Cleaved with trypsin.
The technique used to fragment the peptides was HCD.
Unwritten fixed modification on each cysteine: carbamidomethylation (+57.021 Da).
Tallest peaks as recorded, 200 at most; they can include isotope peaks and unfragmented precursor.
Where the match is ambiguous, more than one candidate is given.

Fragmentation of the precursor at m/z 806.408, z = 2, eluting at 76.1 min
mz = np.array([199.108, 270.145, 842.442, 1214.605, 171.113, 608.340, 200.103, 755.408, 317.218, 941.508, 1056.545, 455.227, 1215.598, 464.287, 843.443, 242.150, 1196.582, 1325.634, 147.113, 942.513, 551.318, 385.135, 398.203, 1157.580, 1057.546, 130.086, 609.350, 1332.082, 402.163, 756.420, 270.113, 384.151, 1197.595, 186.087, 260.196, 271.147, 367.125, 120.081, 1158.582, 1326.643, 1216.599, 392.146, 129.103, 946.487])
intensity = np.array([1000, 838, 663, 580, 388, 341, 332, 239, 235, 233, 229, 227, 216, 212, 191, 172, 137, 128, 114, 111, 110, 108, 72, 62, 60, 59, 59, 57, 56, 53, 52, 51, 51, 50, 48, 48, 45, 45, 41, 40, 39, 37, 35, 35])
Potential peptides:
1. (+27.99)-GLAQGTDVSFGSFGLK	0.90
Modified residues: formylation on the N-terminus | Formula: C72H110N18O24 | Theoretical neutral mass: 1610.7940 Da
Fragment assignments:
- 120.081: immonium F
- 129.103: y1-H2O
- 130.086: y1-NH3
- 147.113: y1
- 171.113: a2
- 186.087: int QG
- 199.108: b2
- 200.103: int AQ
- 242.150: a3
- 260.196: y2
- 270.145: b3
- 271.147: b3+i
- 317.218: y3
- 398.203: b4
- 402.163: int QGTD
- 455.227: b5
- 464.287: y4
- 551.318: y5
- 608.340: y6
- 755.408: y7
- 842.442: y8
- 843.443: y8+i
- 941.508: y9
- 942.513: y9+i
- 1056.545: y10
- 1057.546: y10+i
- 1157.580: y11
- 1158.582: y11+i
- 1196.582: y12-H2O
- 1197.595: y12-H2O+i
- 1214.605: y12
- 1215.598: y12+i
- 1216.599: y12+2i
- 1325.634: y13-NH3
- 1326.643: y13-NH3+i